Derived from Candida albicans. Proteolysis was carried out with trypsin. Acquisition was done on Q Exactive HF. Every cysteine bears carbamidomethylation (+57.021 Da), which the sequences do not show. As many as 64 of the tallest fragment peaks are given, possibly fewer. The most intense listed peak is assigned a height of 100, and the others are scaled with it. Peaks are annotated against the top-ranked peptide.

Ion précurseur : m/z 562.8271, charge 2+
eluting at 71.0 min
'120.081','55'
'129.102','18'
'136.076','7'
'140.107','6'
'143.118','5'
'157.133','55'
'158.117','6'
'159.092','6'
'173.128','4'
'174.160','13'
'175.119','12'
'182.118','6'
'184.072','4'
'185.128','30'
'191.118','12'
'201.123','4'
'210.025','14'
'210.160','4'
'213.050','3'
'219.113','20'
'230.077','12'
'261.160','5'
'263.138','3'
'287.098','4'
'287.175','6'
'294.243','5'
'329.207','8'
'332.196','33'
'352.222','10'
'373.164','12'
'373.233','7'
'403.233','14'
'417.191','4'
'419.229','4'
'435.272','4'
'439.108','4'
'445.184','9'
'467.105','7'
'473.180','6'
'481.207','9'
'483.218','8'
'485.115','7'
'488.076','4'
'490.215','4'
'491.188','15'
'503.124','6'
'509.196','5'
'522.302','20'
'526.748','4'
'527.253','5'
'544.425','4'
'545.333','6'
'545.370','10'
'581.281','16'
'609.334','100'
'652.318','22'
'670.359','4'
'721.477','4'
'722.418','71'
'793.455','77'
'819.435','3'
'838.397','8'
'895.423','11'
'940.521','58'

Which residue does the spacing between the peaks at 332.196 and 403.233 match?
The spacing comes out at 71.037. That corresponds to alanine (A), residue mass 71.037.

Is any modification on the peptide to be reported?
No, none.

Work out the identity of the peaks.
175.119: y1
435.272: y3
522.302: y4
609.334: y5
722.418: y6
793.455: y7
940.521: y8
185.128: b2
332.196: b3
403.233: b4
819.435: b8-H2O
157.133: a2
173.128: internal IS-CO
191.118: internal FA-CO
201.123: internal IS
219.113: internal FA
261.160: internal LF
419.229: internal FAIS
120.081: immonium F

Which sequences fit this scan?
ALFAISSFIR
Assignment confidence: secure

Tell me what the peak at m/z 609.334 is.
m/z 609.334 is due to y5, that is, the last 5 residues (SSFIR), charge 1+.

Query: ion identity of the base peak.
That peak, m/z 609.334, is y5: the last 5 residues (SSFIR), charge 1+.